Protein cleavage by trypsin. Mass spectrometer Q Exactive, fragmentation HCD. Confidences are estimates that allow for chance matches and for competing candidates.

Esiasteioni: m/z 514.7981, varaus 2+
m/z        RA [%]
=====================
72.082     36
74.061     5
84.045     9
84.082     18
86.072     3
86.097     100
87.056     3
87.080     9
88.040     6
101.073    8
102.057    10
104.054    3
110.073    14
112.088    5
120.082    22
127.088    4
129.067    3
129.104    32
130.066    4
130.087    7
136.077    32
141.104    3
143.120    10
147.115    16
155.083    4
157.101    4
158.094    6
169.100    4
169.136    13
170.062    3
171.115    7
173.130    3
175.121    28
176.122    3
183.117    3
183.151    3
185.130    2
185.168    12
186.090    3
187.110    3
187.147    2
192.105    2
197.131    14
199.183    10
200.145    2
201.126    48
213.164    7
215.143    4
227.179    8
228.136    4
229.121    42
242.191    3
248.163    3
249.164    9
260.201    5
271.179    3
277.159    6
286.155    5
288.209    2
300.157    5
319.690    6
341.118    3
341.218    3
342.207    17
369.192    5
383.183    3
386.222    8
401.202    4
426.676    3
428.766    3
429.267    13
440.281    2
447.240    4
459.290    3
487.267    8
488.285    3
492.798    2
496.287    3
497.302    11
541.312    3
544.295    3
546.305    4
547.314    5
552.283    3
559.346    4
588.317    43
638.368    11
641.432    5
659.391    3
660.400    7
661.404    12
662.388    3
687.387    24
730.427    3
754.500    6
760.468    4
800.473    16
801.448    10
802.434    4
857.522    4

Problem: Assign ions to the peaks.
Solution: V immonium (72.082); T immonium (74.061); L/I immonium (86.097); N immonium (87.056); a1 (88.040); R-NH3 immonium (112.088); y1-NH3 (158.094); y1 (175.121); internal LV-CO (185.168); internal IL-CO (199.183); a2 (201.126); internal LV (213.164); internal IL (227.179); b2 (229.121); b3 (342.207); y3-NH3 (369.192); y3 (386.222); y4 (487.267); y5 (588.317); y6 (687.387); y7 (800.473)

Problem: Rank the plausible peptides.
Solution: DILVTTPNR
Conf.: confident

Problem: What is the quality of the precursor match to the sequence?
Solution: Theoretical m/z 514.7904; mass error +15.0 ppm.

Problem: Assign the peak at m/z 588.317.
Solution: It is y5 at m/z 588.317: the last 5 residues (TTPNR), charge 1+.